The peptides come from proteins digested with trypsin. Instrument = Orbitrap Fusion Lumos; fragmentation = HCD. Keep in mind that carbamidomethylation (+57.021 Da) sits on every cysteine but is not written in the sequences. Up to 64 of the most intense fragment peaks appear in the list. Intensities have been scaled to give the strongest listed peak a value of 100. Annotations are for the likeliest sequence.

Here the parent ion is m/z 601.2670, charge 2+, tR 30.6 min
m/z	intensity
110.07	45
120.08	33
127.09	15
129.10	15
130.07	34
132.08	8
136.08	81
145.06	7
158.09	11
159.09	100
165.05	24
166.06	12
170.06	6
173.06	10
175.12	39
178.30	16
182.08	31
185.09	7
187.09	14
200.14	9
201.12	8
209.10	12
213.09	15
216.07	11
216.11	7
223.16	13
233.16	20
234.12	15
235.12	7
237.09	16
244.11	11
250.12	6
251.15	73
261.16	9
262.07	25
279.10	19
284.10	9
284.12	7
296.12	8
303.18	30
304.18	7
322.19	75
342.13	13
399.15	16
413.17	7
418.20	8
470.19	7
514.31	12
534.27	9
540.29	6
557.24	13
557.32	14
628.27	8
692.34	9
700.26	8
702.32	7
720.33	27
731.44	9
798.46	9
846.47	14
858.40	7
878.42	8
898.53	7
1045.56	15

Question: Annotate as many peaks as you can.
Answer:
y1 +Y	182.08
y2 +N	296.12
b2 +LH	251.15
b3 +A	322.19
b5 +PD	534.27
b7 +EG	720.33
y2-NH3	279.10
b3-H2O	304.18
b7-H2O	702.32
a2	223.16
a7	692.34
internal PD-CO	185.09
internal HA	209.10
internal PD	213.09
internal GW-CO	216.11
internal GW	244.11
internal APD	284.12
internal PDE	342.13
internal PDEG	399.15
internal APDE	413.17
imm H	110.07
imm Y	136.08
imm W	159.09

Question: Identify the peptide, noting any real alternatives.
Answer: LHAPDEGWNY, 99%

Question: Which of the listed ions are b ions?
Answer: b2, b3, b5 and b7.